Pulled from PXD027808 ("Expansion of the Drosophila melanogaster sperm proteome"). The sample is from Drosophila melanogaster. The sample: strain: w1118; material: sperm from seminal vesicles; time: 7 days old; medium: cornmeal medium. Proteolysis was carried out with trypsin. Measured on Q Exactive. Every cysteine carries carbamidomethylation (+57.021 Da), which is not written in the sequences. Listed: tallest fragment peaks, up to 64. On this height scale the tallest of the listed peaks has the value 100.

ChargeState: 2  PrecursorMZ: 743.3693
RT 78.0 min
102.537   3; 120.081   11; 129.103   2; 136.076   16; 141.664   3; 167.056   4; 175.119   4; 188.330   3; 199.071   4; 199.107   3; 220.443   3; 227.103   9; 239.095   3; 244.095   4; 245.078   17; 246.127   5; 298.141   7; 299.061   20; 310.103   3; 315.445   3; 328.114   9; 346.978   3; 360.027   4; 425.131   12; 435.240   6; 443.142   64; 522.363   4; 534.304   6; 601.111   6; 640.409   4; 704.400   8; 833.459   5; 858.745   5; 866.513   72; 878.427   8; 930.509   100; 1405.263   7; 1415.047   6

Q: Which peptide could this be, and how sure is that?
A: [-17.0265]-QSEDLPEAVVLM[+15.9949]R, probability 99%

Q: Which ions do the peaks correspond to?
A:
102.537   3 ?; 120.081   11 ?; 129.103   2 ?; 136.076   16 ?; 141.664   3 ?; 167.056   4 ?; 175.119   4 y1; 188.330   3 ?; 199.071   4 b2; 199.107   3 internal PE-CO; 220.443   3 ?; 227.103   9 internal PE; 239.095   3 ?; 244.095   4 ?; 245.078   17 internal ED; 246.127   5 ?; 298.141   7 internal PEA; 299.061   20 ?; 310.103   3 b3-H2O; 315.445   3 ?; 328.114   9 b3; 346.978   3 ?; 360.027   4 ?; 425.131   12 b4-H2O; 435.240   6 y3; 443.142   64 b4; 522.363   4 ?; 534.304   6 y4; 601.111   6 ?; 640.409   4 ?; 704.400   8 y6; 833.459   5 y7; 858.745   5 ?; 866.513   72 y8-CH4SO; 878.427   8 ?; 930.509   100 y8; 1405.263   7 ?; 1415.047   6 ?

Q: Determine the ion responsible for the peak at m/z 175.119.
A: The peak at m/z 175.119 belongs to y1, i.e. the last residue (R), charge 1+.

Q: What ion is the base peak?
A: Peak at m/z 930.509, assigned y8: the last 8 residues (PEAVVLMR), charge 1+.

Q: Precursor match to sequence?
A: The calculated m/z equals 743.3663; accordingly, the error equals +4.0 ppm.

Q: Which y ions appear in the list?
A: y1, y3, y4, y6, y7 and y8.